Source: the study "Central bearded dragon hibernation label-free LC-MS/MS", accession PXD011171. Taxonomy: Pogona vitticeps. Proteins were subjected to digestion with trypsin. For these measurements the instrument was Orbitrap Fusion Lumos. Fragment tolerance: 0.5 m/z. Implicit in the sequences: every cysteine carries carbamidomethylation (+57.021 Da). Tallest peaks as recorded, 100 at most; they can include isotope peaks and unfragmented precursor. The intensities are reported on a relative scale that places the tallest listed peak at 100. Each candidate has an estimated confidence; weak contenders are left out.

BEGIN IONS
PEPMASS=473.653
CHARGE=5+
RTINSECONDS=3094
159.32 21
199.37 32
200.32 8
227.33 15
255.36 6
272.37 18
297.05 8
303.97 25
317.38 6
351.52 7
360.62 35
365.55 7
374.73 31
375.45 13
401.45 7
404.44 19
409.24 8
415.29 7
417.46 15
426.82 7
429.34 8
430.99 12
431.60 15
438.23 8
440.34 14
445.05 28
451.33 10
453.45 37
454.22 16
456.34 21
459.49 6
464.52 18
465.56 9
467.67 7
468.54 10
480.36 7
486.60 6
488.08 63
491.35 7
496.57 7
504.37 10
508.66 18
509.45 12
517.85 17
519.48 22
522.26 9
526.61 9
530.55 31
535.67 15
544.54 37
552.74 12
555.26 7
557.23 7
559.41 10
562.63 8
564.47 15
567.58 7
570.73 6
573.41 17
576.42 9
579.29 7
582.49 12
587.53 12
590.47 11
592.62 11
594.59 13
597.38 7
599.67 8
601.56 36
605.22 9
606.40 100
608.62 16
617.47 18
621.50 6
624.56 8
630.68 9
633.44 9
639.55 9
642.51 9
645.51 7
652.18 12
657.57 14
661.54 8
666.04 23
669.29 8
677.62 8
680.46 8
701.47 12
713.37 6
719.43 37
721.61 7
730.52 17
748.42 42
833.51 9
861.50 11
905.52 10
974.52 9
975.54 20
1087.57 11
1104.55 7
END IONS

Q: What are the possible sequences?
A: ILPRLHEDINEEWISDKTR
How sure: almost certain, 99%

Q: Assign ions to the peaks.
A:
ion	m/z
a(2)	199.37
b(2)	227.33
y(5) 2+	303.97
y(6) 2+	360.62
y(3)	404.44
y(7) 2+	453.45
b(4)	480.36
b(8) 2+	488.08
y(8) 2+	517.85
y(4)	519.48
b(9) 2+	544.54
b(5)-NH3	576.42
y(9) 2+	582.49
b(10) 2+	601.56
y(5)	606.40
y(10) 2+	639.55
b(11) 2+	666.04
y(6)-H2O	701.47
y(6)	719.43
b(6) or b(12) 2+	730.52
y(7)	905.52
b(8)	974.52

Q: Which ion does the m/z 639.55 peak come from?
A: m/z 639.55 represents y(10) 2+, namely the last 10 residues (NEEWISDKTR), charge 2+.

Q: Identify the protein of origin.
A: NADH-ubiquinone oxidoreductase 75 kDa subunit, mitochondrial (NDUFS1, A0ABM5EMY0), residues 274 to 292.